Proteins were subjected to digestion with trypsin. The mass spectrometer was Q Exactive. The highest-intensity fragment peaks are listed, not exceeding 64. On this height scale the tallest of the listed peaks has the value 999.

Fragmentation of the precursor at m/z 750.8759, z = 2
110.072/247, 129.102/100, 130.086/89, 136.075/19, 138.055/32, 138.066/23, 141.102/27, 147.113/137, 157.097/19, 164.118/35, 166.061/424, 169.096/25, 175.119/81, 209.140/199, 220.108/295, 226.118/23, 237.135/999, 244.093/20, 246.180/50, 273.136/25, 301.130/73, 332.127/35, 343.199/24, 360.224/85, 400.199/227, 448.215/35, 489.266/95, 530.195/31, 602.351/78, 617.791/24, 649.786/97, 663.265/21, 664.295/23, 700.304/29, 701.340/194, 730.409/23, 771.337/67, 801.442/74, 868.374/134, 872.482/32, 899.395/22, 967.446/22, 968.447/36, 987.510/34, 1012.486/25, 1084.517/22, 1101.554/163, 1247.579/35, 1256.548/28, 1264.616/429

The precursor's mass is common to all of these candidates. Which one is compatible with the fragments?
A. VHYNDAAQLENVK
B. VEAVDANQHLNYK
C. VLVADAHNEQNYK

The answer is A, VHYNDAAQLENVK.

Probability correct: 0.99
Assignments: b2 237.135 | y11 1264.616 | imm. H 110.072 | b3 400.199 | a2 209.140 | y12++ 701.340 | y10 1101.554 | y1 147.113 | y1-H2O 129.102 | y4 489.266 | y1-NH3 130.086 | y3 360.224 | y5 602.351 | y7 801.442 | int HY 301.130 | b7 771.337 | y2 246.180 | y11-NH3 1247.579 | y9 987.510 | y8 872.482 | int HYND 530.195 | b6 700.304 | int HY-CO 273.136 | b9 1012.486 | y3-NH3 343.199 | y6 730.409 | y10-NH3 1084.517 | b8 899.395 | int EN 244.093 | imm. Y 136.075